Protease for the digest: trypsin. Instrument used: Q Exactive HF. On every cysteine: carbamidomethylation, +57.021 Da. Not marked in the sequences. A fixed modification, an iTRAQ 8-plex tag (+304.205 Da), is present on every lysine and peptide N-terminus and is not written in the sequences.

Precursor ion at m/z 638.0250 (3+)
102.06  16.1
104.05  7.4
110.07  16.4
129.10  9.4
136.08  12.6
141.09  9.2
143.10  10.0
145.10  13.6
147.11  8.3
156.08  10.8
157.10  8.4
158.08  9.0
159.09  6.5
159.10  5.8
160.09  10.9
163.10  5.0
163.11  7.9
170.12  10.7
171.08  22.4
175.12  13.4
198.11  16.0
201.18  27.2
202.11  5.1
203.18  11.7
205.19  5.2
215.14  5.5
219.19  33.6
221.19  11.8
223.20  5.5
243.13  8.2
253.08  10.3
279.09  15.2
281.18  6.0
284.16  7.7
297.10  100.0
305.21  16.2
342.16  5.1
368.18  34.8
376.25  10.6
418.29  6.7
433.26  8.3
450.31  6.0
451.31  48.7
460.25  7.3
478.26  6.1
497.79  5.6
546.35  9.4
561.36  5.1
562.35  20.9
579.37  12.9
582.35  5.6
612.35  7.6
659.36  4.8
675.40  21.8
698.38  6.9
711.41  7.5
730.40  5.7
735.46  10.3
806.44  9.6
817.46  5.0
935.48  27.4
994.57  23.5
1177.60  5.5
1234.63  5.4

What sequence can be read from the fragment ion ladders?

With a charge of 3+, the precursor at m/z 638.0250 amounts to 1911.053 Da as a neutral molecule.

The y series goes from the C-terminus, and its starting value is water plus a proton (19.018):
y1 451.31: +432.29 = K(+304.21)
y2 579.37: +128.06 = Q
y 735.46: +156.09 = possibly R, or G + V
Gap from the last y ion to MH+: 1176.60 = a stretch of undetermined residues

b series, read from the N-terminus, beginning at a proton (1.007):
b1 376.25: +375.24 = A with the terminal +304.21
b3 546.35: +170.10 = possibly A + V, or G + L/I
b4 675.40: +129.05 = E
b5 806.44: +131.04 = M
b6 935.48: +129.04 = E
b8 1177.60: +242.12 = possibly E + L/I, or N + Q
b9 1234.63: +57.03 = G
From the last b ion to the whole peptide (MH+, less water): 659.42 = a stretch of undetermined residues

Between the cleavages of b 1234.63 and y 579.37, by the precursor mass: 99.07 = V

That gives A[170.10]EME[242.12]GVQK; these steps do not settle the rest.

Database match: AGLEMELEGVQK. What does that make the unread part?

170.10: GL, 170.106 by calculation
242.12: LE, 242.127 by calculation
Total: 1911.060 Da calculated, 1911.053 Da from the precursor.

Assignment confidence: 99%
Fragment ions: 451.31: y1+ +K; 579.37: y2+ +Q; 735.46: y4+ +GV; 376.25: b1+ +A; 546.35: b3+ +GL; 675.40: b4+ +E; 806.44: b5+ +M; 935.48: b6+ +E; 1177.60: b8+ +LE; 1234.63: b9+ +G; 561.36: y2-H2O+; 562.35: y2-NH3+; 102.06: imm. E; 104.05: imm. M